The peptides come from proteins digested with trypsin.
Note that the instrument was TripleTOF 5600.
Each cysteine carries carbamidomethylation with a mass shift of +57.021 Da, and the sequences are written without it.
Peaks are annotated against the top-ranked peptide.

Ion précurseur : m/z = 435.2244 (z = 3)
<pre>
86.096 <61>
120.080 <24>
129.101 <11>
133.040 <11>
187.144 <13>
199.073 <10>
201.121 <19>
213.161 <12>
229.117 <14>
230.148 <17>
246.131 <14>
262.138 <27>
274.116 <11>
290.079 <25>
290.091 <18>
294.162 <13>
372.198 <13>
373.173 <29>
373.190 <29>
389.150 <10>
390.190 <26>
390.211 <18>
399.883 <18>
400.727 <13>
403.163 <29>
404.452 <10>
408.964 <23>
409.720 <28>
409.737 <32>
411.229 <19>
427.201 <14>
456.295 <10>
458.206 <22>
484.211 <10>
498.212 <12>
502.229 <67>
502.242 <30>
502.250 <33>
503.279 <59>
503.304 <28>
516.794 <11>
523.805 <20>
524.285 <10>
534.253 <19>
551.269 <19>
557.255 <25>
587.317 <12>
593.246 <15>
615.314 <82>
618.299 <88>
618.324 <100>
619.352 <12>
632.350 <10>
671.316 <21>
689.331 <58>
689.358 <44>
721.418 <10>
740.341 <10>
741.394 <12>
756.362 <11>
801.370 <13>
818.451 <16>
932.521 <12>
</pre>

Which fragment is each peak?
mz,ion
618.299,y5
615.314,b5
502.229,b4
86.096,imm. L/I
503.279,y4
689.358,y6
373.190,b3
403.163,int(LCE)
373.173,y3-17
262.138,y2
390.190,y3
801.370,b7
587.317,a5
213.161,b2
129.101,y1-18
484.211,b4-18

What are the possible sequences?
{"VLCELADLQDK": 0.99}

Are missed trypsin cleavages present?
Zero missed sites.

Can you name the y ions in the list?
y2, y3, y4, y5 and y6.

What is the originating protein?
T-complex protein 1 subunit alpha (TCP1, P17987), residues 74 to 84.